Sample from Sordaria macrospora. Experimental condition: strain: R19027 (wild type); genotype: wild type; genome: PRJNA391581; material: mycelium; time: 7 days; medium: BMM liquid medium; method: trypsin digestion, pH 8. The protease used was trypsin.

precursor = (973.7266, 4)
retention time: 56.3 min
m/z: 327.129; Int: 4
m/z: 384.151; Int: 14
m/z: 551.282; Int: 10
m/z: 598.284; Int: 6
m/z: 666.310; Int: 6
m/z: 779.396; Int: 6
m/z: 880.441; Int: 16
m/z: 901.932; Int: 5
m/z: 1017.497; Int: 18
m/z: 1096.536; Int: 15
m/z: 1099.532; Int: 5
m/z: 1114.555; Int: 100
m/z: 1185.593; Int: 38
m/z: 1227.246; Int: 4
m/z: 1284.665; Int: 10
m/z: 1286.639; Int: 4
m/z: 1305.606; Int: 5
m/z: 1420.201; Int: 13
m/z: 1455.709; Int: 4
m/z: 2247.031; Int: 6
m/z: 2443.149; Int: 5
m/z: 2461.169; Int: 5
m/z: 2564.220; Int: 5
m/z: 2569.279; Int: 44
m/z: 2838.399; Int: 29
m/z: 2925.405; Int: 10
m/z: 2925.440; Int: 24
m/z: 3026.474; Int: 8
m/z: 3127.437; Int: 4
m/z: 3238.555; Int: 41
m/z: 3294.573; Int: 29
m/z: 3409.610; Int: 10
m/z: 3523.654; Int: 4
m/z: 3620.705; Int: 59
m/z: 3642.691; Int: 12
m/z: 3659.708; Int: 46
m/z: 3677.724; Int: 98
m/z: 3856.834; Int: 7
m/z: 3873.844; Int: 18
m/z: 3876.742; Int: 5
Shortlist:
1. TLGPNDGPNTSPTAPAPRPDSTTASGFVAPHTIDQFEK (prob. 90%)
Mods: none; Monoisotopic mass: 3890.8711 Da; Precursor mass error: +1.6 ppm; Bonds covered: 18 of 37; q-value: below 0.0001; Protein match: Dienelactone hydrolase domain-containing protein (SMACR_08901, A0A8S8ZC76); Neutral mass: 3890.877 Da; Order not shown by the fragments: T1-L2, G7-N9, P12-A14, P15-G26, Q35-K38
Peak assignments: int PND (327.129), int GPND (384.151), y4 (551.282), b6 (598.284), y5 (666.310), y6 (779.396), y7 (880.441), y8 (1017.497), y9-18 (1096.536), y9 (1114.555), y10 (1185.593), y11 (1284.665), b14-18 (1305.606), b26-18 (2443.149), b26 (2461.169), y24 (2569.279), y27 (2838.399), y28 (2925.440), y29 (3026.474), y32 (3294.573), y33 (3409.610), y34 (3523.654), y35 (3620.705), y36-18 (3659.708), y36 (3677.724)